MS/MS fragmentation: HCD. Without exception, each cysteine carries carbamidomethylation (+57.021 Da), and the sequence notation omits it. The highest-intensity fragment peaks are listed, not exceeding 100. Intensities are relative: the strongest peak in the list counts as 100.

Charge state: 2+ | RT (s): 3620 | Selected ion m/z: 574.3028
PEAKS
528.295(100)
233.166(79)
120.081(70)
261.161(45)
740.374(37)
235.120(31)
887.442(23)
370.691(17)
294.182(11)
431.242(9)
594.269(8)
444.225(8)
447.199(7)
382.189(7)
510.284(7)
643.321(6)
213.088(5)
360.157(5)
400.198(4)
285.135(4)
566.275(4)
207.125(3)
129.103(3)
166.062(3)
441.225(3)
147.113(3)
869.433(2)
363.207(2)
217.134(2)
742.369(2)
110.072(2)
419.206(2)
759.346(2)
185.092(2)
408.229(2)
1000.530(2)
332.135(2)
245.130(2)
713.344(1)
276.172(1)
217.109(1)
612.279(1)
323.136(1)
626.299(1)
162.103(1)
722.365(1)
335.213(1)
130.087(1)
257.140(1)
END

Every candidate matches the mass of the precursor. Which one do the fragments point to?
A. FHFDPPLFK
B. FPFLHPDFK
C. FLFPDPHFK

C; FLFPDPHFK. Matched b and y fragment ions: 4 for A, 5 for B and 12 for C.

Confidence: secure, 99%
What each peak is:
mz,ion
147.113,y1
294.182,y2
431.242,y3
528.295,y4
643.321,y5
740.374,y6
370.691,y6²⁺
887.442,y7
444.225,y7²⁺
1000.530,y8
261.161,b2
408.229,b3
129.103,y1-H2O
130.087,y1-NH3
276.172,y2-H2O
510.284,y4-H2O
626.299,y5-NH3
722.365,y6-H2O
869.433,y7-H2O
233.166,a2
185.092,PD-CO internal
207.125,PH-CO internal
213.088,PD internal
217.134,FP-CO internal
235.120,PH internal
245.130,FP internal
257.140,HF-CO internal
285.135,HF internal
360.157,FPD internal
382.189,PHF internal
447.199,PDPH internal
594.269,PDPHF internal
110.072,imm. H
120.081,imm. F